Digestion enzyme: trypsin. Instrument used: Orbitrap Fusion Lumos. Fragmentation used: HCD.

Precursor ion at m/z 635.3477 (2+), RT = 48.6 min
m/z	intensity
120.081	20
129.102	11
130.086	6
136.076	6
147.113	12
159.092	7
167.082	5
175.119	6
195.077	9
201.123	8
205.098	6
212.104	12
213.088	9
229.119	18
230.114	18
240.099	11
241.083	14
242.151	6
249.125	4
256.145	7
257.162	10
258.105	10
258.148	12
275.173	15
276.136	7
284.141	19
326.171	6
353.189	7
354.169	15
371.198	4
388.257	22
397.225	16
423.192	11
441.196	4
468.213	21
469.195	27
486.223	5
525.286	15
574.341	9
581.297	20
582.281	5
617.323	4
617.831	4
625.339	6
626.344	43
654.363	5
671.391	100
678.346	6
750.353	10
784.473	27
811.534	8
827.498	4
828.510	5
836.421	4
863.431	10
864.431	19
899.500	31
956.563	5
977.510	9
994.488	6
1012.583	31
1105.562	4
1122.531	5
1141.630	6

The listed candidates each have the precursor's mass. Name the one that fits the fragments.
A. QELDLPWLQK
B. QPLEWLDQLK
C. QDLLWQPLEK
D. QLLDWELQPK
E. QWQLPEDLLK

A = QELDLPWLQK.

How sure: 99%
Annotation: 147.11 = y1; 275.17 = y2; 388.26 = y3; 574.34 = y4; 671.39 = y5; 784.47 = y6; 899.50 = y7; 1012.58 = y8; 1141.63 = y9; 258.11 = b2; 371.20 = b3; 486.22 = b4; 129.10 = y1-H2O; 130.09 = y1-NH3; 257.16 = y2-H2O; 258.15 = y2-NH3; 654.36 = y5-NH3; 240.10 = b2-H2O; 241.08 = b2-NH3; 353.19 = b3-H2O; 354.17 = b3-NH3; 468.21 = b4-H2O; 469.20 = b4-NH3; 581.30 = b5-H2O; 582.28 = b5-NH3; 678.35 = b6-H2O; 864.43 = b7-H2O; 977.51 = b8-H2O; 1105.56 = b9-H2O; 230.11 = a2; 626.34 = precursor-H2O²⁺; 201.12 = internal-LD-CO; 229.12 = internal-LD; 242.15 = internal-LQ; 256.15 = internal-PW-CO; 284.14 = internal-PW; 326.17 = internal-DLP; 397.23 = internal-LPW; 525.29 = internal-PWLQ; 159.09 = imm. W